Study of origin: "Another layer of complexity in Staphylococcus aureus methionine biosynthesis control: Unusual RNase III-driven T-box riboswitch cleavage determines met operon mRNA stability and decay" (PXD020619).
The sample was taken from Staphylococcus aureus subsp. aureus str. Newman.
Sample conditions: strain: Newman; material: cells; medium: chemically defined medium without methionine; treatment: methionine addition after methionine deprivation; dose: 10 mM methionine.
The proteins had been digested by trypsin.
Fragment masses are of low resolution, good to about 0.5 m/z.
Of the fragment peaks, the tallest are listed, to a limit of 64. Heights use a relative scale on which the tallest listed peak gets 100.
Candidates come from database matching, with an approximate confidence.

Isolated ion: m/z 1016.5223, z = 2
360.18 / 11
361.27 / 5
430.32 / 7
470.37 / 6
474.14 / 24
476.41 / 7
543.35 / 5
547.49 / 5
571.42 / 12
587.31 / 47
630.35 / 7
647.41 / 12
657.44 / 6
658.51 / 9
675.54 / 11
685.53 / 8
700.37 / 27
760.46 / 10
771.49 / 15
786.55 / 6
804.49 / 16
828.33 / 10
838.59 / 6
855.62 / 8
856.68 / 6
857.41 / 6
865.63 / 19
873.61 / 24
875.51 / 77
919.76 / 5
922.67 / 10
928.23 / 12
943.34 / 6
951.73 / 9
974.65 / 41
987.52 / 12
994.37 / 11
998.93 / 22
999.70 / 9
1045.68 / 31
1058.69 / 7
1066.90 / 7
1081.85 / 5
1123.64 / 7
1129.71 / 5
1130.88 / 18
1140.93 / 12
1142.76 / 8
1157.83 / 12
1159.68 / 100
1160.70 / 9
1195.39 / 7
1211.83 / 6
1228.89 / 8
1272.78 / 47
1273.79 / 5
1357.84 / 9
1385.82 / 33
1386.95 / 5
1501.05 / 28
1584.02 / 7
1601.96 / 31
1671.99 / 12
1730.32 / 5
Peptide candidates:
  [+57.0215]-MNKTDLINAVAEQADLTK, 0.90
Molecular formula: C85H146N24O31S
Calculated mass: 2031.0307 Da
Error: -0.3 ppm
Share of listed intensity explained: 66%
Observed mass: 2031.030 Da
Fragment annotation:
y(4)+: 476.41
y(5)+: 547.49
b(5)-NH3+: 630.35
b(5)+: 647.41
y(6)-H2O+: 657.44
y(6)-NH3+: 658.51
y(6)+: 675.54
b(6)+: 760.46
y(7)-H2O+: 786.55
y(7)+: 804.49
b(7)-H2O+: 855.62
y(16)++: 865.63
b(7)+: 873.61
y(8)+: 875.51
y(17)++: 922.67
y(9)+: 974.65
b(8)+: 987.52
y(10)+: 1045.68
b(9)+: 1058.69
a(10)+: 1129.71
y(11)-NH3+: 1142.76
b(10)+: 1157.83
y(11)+: 1159.68
y(11)+ 13C: 1160.70
b(11)-NH3+: 1211.83
b(11)+: 1228.89
y(12)+: 1272.78
y(12)+ 13C: 1273.79
b(12)+: 1357.84
y(13)+: 1385.82
y(13)+ 13C: 1386.95
y(14)+: 1501.05
y(15)-H2O+: 1584.02
y(15)+: 1601.96
b(15)+: 1671.99